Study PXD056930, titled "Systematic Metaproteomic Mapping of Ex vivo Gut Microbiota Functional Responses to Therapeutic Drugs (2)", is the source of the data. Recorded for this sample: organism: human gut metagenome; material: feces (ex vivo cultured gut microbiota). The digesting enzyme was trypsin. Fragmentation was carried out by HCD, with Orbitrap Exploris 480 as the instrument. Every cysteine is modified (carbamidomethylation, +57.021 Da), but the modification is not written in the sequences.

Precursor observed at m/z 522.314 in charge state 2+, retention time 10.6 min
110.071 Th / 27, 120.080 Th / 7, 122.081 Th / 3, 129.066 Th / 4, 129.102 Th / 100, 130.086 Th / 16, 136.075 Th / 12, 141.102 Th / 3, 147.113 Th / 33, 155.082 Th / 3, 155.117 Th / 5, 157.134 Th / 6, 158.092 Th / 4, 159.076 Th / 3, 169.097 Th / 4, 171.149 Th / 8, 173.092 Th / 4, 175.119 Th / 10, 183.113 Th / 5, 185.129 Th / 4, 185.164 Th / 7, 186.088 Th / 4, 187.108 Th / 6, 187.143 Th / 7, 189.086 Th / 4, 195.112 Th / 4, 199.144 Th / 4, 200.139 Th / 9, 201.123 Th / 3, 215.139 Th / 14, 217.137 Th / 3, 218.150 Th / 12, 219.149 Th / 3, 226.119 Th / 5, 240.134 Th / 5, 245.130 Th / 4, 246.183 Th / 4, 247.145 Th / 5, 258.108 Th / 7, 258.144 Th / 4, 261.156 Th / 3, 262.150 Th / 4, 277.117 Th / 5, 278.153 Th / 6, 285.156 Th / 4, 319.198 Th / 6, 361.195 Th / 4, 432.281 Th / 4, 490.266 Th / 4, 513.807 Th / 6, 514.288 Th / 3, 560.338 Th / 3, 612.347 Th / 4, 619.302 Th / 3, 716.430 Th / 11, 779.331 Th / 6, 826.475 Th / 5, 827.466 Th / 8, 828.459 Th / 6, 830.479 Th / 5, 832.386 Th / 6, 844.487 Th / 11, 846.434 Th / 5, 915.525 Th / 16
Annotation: y1 = 147.113; y2 = 218.150; y3 = 319.198; y4 = 432.281; y5 = 560.338; y7 = 716.430; y8 = 844.487; y9 = 915.525; b2 = 200.139; b6 = 612.347; b8 = 826.475; y1-H2O = 129.102; y1-NH3 = 130.086; y2-NH3 = 201.123; y8-NH3 = 827.466; b2-NH3 = 183.113; internal-QGV = 285.156
Potential peptides:
1) KAQGVQLTAK (prob. 99%)
Explained intensity: 49%
Bond coverage: 8 of 9
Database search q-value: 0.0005